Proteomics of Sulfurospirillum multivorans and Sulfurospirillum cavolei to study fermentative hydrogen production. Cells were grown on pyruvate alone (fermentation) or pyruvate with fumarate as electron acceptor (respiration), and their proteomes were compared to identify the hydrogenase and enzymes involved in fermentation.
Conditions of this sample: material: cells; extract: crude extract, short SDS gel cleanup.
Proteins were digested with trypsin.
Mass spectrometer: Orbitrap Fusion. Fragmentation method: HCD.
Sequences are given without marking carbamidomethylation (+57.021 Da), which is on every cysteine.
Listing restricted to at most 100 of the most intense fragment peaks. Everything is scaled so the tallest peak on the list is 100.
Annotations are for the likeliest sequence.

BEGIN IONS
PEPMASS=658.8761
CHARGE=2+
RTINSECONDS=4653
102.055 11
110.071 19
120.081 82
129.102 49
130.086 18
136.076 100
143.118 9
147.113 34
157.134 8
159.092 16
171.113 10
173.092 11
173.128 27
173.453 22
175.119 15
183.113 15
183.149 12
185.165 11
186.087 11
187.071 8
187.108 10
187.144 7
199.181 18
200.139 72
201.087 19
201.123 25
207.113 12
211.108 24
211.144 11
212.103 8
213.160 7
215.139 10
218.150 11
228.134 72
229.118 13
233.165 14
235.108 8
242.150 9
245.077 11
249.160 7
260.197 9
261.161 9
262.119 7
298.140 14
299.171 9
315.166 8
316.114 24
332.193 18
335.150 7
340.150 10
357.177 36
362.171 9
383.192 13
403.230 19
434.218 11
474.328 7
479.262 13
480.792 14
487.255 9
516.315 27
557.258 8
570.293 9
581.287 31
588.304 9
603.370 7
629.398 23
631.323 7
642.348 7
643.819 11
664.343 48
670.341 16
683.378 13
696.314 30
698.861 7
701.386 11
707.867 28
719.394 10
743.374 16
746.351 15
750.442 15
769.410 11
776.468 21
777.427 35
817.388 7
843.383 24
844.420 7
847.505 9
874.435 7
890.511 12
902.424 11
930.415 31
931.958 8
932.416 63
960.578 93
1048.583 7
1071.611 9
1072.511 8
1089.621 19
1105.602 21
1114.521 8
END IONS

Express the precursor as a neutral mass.
1315.738 Da, found by subtracting 1.00728 from the m/z and multiplying the difference by 2.

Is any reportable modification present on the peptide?
No, nothing to report.

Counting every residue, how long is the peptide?
It has 11 residues.

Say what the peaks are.
147.113 y1 +K
260.197 y2 +L
474.328 y4 +TI
603.370 y5 +E
750.442 y6 +F
960.578 y8 +PL
480.792 y8 2+
1089.621 y9 +E
228.134 b2 +NL
357.177 b3 +E
129.102 y1-H2O
130.086 y1-NH3
1071.611 y9-H2O
211.108 b2-NH3
340.150 b3-NH3
200.139 a2
487.255 int(EPLF)
588.304 int(PLFET)
701.386 int(PLFETI)
102.055 imm E
120.081 imm F

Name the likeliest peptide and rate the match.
{"NLEPLFETILK": 0.99}

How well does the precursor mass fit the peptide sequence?
m/z calculated: 658.8767. Resulting error: -0.8 ppm.

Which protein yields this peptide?
Large ribosomal subunit assembly factor BipA (bipA, A0AA86ARL8, Sulfurospirillum multivorans), residues 181 to 191.

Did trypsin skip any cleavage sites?
Zero missed sites.

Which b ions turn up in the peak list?
b2 and b3.